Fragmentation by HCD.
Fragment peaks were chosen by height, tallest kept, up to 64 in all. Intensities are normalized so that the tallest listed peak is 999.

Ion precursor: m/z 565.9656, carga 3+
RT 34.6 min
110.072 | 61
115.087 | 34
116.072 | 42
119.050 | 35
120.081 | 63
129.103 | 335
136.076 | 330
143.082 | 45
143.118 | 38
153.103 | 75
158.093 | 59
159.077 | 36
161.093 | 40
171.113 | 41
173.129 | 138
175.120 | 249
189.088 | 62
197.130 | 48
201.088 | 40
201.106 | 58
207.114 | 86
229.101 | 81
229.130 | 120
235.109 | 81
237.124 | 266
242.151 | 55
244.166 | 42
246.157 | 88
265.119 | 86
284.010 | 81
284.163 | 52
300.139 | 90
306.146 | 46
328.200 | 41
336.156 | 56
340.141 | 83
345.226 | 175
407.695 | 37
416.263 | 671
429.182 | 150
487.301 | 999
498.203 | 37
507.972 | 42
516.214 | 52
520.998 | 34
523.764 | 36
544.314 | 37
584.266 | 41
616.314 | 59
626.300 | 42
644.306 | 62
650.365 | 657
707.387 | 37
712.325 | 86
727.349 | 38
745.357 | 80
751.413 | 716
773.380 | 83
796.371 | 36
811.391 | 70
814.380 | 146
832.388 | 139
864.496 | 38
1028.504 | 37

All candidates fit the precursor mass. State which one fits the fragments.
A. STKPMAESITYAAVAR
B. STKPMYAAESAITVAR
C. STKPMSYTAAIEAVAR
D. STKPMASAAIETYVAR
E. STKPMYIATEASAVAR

Select A (STKPMAESITYAAVAR).

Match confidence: 99%
Peak assignments:
y1 +R 175.12
y2 +A 246.16
y3 +V 345.23
y4 +A 416.26
y5 +A 487.30
y6 +Y 650.37
y7 +T 751.41
y8 +I 864.50
b2 +ST 189.09
b6 616.31
b7 +E 745.36
b8 +S 832.39
b10 2+ +IT 523.76
y1-NH3 158.09
y2-NH3 229.13
y3-NH3 328.20
b7-H2O 727.35
b8-H2O 814.38
b8-H2O 2+ 407.70
b10-H2O 1028.50
a2 161.09
internal AA-CO 115.09
internal AA 143.08
internal AV-CO 143.12
internal AV 171.11
internal AE 201.09
internal PM-CO 201.11
internal YA-CO 207.11
internal PM 229.10
internal YA 235.11
internal TY-CO 237.12
internal AAV 242.15
internal TY 265.12
internal PMA 300.14
internal YAA 306.15
internal TYA 336.16
internal PMAE 429.18
internal PMAES 516.21
Imm-Y 136.08